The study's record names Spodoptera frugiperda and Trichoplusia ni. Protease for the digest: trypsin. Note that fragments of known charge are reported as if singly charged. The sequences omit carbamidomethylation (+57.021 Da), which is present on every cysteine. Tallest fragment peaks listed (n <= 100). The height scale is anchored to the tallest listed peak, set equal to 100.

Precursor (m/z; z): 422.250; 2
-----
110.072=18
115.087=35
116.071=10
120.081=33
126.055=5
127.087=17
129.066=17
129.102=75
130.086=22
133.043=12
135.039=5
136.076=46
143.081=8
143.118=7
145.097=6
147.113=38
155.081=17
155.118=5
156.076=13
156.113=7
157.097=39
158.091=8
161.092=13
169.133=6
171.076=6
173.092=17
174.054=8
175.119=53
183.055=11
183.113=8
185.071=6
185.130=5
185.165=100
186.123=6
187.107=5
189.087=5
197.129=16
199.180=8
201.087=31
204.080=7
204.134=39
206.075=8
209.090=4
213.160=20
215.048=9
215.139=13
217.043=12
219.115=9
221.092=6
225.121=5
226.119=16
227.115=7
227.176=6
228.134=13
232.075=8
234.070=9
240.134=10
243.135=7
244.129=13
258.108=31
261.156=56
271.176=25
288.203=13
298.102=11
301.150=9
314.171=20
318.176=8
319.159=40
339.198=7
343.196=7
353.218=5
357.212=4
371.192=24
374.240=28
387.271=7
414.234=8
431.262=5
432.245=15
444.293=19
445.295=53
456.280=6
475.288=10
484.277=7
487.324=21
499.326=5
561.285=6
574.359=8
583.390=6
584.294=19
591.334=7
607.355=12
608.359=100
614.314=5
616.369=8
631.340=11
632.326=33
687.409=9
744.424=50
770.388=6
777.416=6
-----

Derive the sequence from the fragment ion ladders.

The precursor at m/z 422.250, charge 2+, has a neutral mass of 842.485 Da.

For the y series, read from the C-terminus and start from water plus a proton (19.018):
y1 147.113: +128.095 = K
y2 261.156: +114.043 = N
y3 374.240: +113.084 = L/I
y4 487.324: +113.084 = L/I
y5 616.369: +129.045 = E
y6 687.409: +71.040 = A
y7 744.424: +57.015 = G
MH+ minus the last y ion: 99.07 = V

From the N-terminus, the b series, with one proton (1.007) as its origin:
b? 157.097: +156.090 = a gap (could be R, or G + V, in either order)
b? 228.134: +71.037 = A

The spectrum is assigned to VGAELLNK, calculated mass 842.486 Da. The masses do not tell L from I, so that choice is not read from the ladders.

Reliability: 0.99
Ions assigned:
m/z 129.102: a2
m/z 130.086: y1-NH3
m/z 147.113: y1
m/z 157.097: b2
m/z 228.134: b3
m/z 244.129: y2-NH3
m/z 258.108: GAE internal
m/z 261.156: y2
m/z 314.171: AEL internal
m/z 357.212: y3-NH3
m/z 371.192: GAEL internal
m/z 374.240: y3
m/z 487.324: y4
m/z 616.369: y5
m/z 687.409: y6
m/z 744.424: y7